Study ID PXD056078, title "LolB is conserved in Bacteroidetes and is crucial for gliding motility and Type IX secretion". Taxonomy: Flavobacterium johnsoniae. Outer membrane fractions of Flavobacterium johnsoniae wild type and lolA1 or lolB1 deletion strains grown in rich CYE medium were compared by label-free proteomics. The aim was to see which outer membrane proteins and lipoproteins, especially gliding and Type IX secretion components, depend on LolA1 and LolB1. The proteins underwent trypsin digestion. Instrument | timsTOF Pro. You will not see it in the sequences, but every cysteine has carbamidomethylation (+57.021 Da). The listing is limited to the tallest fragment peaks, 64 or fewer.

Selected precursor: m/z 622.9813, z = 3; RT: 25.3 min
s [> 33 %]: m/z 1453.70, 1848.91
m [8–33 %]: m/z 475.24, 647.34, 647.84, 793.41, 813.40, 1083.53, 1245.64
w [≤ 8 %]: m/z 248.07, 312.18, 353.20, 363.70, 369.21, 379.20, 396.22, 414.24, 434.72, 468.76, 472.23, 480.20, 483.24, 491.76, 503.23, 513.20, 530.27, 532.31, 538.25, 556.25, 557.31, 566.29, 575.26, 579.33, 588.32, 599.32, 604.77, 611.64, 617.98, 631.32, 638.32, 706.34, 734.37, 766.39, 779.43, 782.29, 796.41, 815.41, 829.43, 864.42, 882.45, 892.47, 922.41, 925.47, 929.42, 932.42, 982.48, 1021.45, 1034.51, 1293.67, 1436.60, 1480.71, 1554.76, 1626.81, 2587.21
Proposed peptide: QIATCPITGEAHLYHR
Chance of being right: 0.99
Modified residues: only the fixed ones
Elemental formula: C81H127N25O24S
Calculated mass: 1865.9207 Da
Bond coverage: 11 of 15
Organism: Flavobacterium johnsoniae
Cleavage: one end was not made by the enzyme
Order taken from the database: Q1-I2, P6-I7, A11-H12, H15-R16
Annotation: y2 at 312.18; PITG internal at 369.21; b4 at 414.24; TCPI internal at 472.23; y3 at 475.24; y8 2+ at 491.76; b5-H2O at 556.25; y4 at 588.32; b12-H2O 2+ at 631.32; y11-H2O 2+ at 638.32; y11 2+ at 647.34; b7-H2O at 766.39; y6 at 796.41; y14 2+ at 813.40; y7 at 925.47; y8 at 982.48; y9 at 1083.53; y11 at 1293.67; y12 at 1453.70; y13 at 1554.76